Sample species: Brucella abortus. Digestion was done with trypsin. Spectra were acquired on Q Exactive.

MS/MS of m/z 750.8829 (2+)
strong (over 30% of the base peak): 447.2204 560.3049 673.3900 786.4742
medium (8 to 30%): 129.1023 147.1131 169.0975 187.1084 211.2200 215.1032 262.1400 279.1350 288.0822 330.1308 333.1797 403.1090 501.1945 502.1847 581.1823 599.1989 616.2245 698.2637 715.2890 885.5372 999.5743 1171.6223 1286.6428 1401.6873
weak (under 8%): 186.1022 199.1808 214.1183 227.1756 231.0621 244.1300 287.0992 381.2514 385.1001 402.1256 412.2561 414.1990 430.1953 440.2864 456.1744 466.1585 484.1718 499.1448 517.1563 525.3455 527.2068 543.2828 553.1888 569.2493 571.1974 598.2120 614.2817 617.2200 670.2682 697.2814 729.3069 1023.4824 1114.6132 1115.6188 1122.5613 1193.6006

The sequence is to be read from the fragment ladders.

Precursor (2+) at m/z 750.8829: neutral mass 1499.751 Da.

y series, reading in from the C-terminus, initial value water plus a proton (19.018):
y1 147.1131: +128.0953 = K
y2 262.1400: +115.0269 = D
y3 333.1797: +71.0397 = A
y4 447.2204: +114.0407 = N
y5 560.3049: +113.0845 = L/I
y6 673.3900: +113.0851 = L/I
y7 786.4742: +113.0842 = L/I
y8 885.5372: +99.0630 = V
y9 999.5743: +114.0371 = N
y10 1114.6132: +115.0389 = D
y11 1171.6223: +57.0091 = G
y13 1401.6873: +230.0650 = a mass that would fit D + D
Between the last y ion and the whole peptide (MH+): 99.07 = V

b ions: N-terminus first, starting mass one proton (1.007):
b2 215.1032: +214.0959 = a gap (could be D + V, in either order)
b3 330.1308: +115.0276 = D
b5 502.1847: +172.0539 = a gap (could be D + G, in either order)
b6 616.2245: +114.0398 = N
b7 715.2890: +99.0645 = V

Given the precursor mass, the b ion at 215.1032 and the y ion at 1401.6873 break bonds that are 115.02 apart: D

Calculated mass 1499.747 Da; matched peptide VDDGDNVIIINADK. The ladders do not distinguish L from I.

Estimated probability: 0.99
Peaks accounted for: 129.1023 [y1-H2O], 147.1131 [y1], 187.1084 [a2], 199.1808 [II-CO internal], 214.1183 [NV internal], 215.1032 [b2], 227.1756 [II internal], 231.0621 [DD internal], 244.1300 [y2-H2O], 262.1400 [y2], 287.0992 [GDN internal], 288.0822 [DDG internal], 330.1308 [b3], 333.1797 [y3], 402.1256 [DGDN internal], 403.1090 [DDGD internal], 412.2561 [IINA internal], 414.1990 [INAD internal], 430.1953 [y4-NH3], 440.2864 [NVII internal], 447.2204 [y4], 484.1718 [b5-H2O], 502.1847 [b5], 543.2828 [y5-NH3], 560.3049 [y5], 598.2120 [b6-H2O], 599.1989 [b6-NH3], 616.2245 [b6], 673.3900 [y6], 697.2814 [b7-H2O], 698.2637 [b7-NH3], 715.2890 [b7], 786.4742 [y7], 885.5372 [y8], 999.5743 [y9], 1114.6132 [y10], 1115.6188 [y10 M+1], 1171.6223 [y11], 1401.6873 [y13]